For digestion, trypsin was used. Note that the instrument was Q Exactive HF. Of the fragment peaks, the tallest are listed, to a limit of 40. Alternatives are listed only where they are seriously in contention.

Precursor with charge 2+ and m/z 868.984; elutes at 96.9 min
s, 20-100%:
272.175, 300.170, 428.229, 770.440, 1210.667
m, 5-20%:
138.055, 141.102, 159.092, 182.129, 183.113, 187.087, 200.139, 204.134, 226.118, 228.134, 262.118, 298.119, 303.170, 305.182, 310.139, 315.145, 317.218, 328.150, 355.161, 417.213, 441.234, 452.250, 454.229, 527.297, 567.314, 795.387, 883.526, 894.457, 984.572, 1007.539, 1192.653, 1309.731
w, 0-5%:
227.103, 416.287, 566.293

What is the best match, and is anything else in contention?
LWQVPETLPQEVLGK
Certainty: firm, 99%

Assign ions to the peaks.
204.134 → y2
317.218 → y3
416.287 → y4
770.440 → y7
883.526 → y8
984.572 → y9
1210.667 → y11
1309.731 → y12
300.170 → b2
428.229 → b3
527.297 → b4
272.175 → a2
200.139 → int QV-CO
226.118 → int PQ
227.103 → int PE
228.134 → int QV
310.139 → int PET-H2O
315.145 → int WQ
328.150 → int PET
355.161 → int PQE
441.234 → int PETL
454.229 → int QVPE
567.314 → int PQEVL
159.092 → immonium W

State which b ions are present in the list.
b2, b3 and b4.

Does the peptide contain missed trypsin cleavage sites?
No site was missed.